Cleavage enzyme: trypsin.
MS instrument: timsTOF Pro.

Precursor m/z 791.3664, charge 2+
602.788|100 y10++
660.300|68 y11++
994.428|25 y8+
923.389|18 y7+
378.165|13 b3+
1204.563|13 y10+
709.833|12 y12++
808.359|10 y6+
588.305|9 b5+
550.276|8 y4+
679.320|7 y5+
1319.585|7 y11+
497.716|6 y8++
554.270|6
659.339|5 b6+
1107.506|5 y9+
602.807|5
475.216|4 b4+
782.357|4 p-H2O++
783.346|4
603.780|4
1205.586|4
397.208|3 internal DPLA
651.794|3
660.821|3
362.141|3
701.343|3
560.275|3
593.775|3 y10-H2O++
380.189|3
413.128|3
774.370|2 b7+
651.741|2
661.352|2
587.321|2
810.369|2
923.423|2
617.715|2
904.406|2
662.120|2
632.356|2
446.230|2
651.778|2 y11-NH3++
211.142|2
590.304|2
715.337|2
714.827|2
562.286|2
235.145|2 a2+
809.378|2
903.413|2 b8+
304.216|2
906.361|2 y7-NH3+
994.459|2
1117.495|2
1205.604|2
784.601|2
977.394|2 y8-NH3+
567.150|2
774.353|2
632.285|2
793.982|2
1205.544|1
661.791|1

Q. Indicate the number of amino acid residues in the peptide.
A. Residues: 13.

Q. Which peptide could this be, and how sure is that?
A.
1. YVDPLADEESC(cam)KR: 0.99

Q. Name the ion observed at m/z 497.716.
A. That's y8++ at m/z 497.716, in other words the last 8 residues (ADEESCKR), charge 2+.

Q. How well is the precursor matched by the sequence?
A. The calculated m/z comes out at 791.3643, for an error of +2.6 ppm.

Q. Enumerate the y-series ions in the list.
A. y4, y5, y6, y7, y8, y9, y10, y11 and y12.

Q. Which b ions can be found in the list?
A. b3, b4, b5, b6, b7 and b8.